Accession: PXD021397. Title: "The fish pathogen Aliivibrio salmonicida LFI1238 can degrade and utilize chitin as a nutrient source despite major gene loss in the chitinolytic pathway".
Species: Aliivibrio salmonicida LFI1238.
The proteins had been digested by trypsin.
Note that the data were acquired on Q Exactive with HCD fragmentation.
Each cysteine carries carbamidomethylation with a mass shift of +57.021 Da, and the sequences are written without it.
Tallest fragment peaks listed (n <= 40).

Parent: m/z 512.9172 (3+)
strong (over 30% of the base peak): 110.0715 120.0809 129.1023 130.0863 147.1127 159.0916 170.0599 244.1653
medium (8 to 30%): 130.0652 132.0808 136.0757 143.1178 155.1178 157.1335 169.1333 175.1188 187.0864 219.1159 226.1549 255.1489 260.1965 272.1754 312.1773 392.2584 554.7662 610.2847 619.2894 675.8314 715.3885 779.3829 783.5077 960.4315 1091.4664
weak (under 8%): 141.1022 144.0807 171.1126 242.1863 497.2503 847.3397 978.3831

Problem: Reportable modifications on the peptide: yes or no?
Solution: No, none to report.

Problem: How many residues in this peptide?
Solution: The peptide has 12 residues.

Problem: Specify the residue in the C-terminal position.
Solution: That is lysine (K).

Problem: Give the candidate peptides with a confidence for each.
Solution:
- WIEDRTDTEMLK - 0.99

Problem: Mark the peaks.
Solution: 129.10 y1-18, 130.09 y1-17, 147.11 y1, 159.09 immonium W, 242.19 y2-18, 260.20 y2, 272.18 a2, 497.25 y8^2+, 554.77 y9^2+, 610.28 y10-18^2+, 619.29 y10^2+, 675.83 y11^2+

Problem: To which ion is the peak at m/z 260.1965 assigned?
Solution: m/z 260.1965 represents y2, namely the last 2 residues (LK), charge 1+.

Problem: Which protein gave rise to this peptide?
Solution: Phosphomethylpyrimidine synthase (thiC, B6EGV1), residues 97 to 108.